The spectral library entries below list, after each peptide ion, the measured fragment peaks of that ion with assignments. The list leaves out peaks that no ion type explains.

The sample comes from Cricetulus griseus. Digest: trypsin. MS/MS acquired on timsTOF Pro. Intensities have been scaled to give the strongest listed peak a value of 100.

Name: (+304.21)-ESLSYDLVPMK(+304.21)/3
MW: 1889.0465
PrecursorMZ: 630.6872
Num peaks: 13
136.077 84 Y immonium
305.213 6 whole tag
451.318 37 y1
521.288 20 b2
582.362 31 y2
606.377 14 a3
634.370 49 b3
679.414 94 y3
693.411 6 a4
703.391 26 b4-H2O
721.402 46 b4
884.465 9 b5
999.495 100 b6
Match probability: 99%

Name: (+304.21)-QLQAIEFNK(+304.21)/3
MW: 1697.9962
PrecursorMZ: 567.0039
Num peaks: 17
120.081 77 F immonium
305.212 7 whole tag
313.187 8 internal LQA
405.281 15 a1
433.274 100 b1
451.320 23 y1
518.359 16 a2
546.353 49 b2
565.363 37 y2
646.421 23 a3
674.415 75 b3
712.430 19 y3
717.458 13 a4
728.418 5 b4-NH3
745.451 67 b4
841.476 10 y4
858.532 6 b5
Match probability: 99%